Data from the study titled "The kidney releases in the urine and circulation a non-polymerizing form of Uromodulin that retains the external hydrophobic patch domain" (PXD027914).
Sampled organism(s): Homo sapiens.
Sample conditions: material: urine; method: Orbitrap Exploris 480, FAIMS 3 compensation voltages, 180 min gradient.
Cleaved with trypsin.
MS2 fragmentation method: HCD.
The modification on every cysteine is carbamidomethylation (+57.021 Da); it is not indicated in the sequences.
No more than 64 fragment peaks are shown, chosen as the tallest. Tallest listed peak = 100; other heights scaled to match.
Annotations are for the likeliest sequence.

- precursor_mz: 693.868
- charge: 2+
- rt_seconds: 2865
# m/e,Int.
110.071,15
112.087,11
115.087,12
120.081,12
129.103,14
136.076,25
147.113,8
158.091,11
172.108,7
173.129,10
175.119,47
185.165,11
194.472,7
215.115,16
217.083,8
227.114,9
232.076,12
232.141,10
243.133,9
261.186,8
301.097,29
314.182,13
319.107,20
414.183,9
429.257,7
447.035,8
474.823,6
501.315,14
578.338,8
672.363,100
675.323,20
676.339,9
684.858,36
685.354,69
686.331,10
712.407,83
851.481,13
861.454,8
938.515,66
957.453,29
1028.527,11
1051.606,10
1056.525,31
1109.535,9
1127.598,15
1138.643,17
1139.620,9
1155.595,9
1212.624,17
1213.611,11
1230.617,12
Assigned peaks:
mz,ion
712.407,y7
685.354,parent-NH3²⁺
938.515,y9-NH3
175.119,y1
684.858,parent-H2O²⁺
1056.525,b10
957.453,b9
301.097,b3-H2O
319.107,b3
675.323,b6
1138.643,y11-NH3
1212.624,b12
215.115,y2-NH3
1127.598,a11
501.315,y5
851.481,y8-NH3
314.182,y3-NH3
232.076,b2
112.087,imm R-NH3
1028.527,a10
158.091,y1-NH3
1051.606,y10-NH3
232.141,y2
414.183,b4-H2O
1155.595,b11
578.338,y11²⁺
Candidate sequences:
1. [Carbamyl]-GMSISRPNAVVGR 85%
Modifications: carbamylation on the N-terminus | Calculated mass: 1385.7198 Da | Cleavages seen: 8 of 12 | Protein: Beta-1,4-galactosyltransferase 1 (B4GALT1, P15291) | Position in protein: 325-337 | Protein's organism: Homo sapiens | Residues whose order the peaks leave open: G1-M2, I4-R6, P7-N8